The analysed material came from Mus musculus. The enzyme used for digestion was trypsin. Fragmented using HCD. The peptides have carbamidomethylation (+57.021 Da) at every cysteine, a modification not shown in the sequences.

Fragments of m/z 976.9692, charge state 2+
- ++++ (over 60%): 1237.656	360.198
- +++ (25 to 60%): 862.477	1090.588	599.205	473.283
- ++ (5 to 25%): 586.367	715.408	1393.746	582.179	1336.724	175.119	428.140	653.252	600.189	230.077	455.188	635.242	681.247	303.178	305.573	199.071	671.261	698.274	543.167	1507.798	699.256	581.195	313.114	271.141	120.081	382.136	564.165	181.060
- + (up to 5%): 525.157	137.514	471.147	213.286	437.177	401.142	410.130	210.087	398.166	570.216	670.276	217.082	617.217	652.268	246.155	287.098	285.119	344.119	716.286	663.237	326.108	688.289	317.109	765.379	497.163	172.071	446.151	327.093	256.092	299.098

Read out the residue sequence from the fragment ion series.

The precursor m/z of 976.9692 at charge 2+ translates to a neutral mass of 1951.924 Da.

The y-ion series, read from the C-terminus, with a start of 19.018 (water plus a proton):
y1 175.119: +156.101 = R
y2 246.155: +71.036 = A
y3 303.178: +57.023 = G
y4 360.198: +57.020 = G
y5 473.283: +113.085 = L/I
y6 586.367: +113.084 = L/I
y7 715.408: +129.041 = E
y8 862.477: +147.069 = F
y10 1090.588: +228.111 = maybe D + L/I, or E + V, or M + P; order not shown
y11 1237.656: +147.068 = F
y12 1336.724: +99.068 = V
y13 1393.746: +57.022 = G
y14 1507.798: +114.052 = N
Gap from the last y ion to MH+: 445.13 = a gap, left open

Reading from the N-terminal end, the b series starts at a proton (1.007):
b2 217.082: +216.075 = maybe D + T, or E + S; order not shown
b ion 446.151: +229.069 = maybe D + N; order not shown
b ion 617.217: +171.066 = maybe G + N; order not shown
b ion 716.286: +99.069 = V

From these steps alone: [216.075 Da][229.069 Da]NGVF[228.111 Da]FELLGGAR. I and L are not distinguished.

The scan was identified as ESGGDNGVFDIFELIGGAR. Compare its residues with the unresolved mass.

216.075: ES, 216.075 by calculation
229.069: GGD, 229.070 by calculation
228.111: DI, 228.111 by calculation
Whole peptide: calculated 1951.928 Da, measured 1951.924.

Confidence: 99%
Ions assigned: y1 = 175.119 | y2 = 246.155 | y3 = 303.178 | y4 = 360.198 | y5 = 473.283 | y6 = 586.367 | y7 = 715.408 | y8 = 862.477 | y10 = 1090.588 | y11 = 1237.656 | y12 = 1336.724 | y13 = 1393.746 | y14 = 1507.798 | b2 = 217.082 | b5 = 446.151 | b7 = 617.217 | b8 = 716.286 | b2-H2O = 199.071 | b3-H2O = 256.092 | b4-H2O = 313.114 | b5-H2O = 428.140 | b6-NH3 = 543.167 | b7-H2O = 599.205 | b7-NH3 = 600.189 | b8-H2O = 698.274 | b8-NH3 = 699.256 | a8 = 688.289 | internal NG = 172.071 | internal DN = 230.077 | internal NGV = 271.141 | internal GDN = 287.098 | internal SGGD = 317.109 | internal GGDN = 344.119 | immonium F = 120.081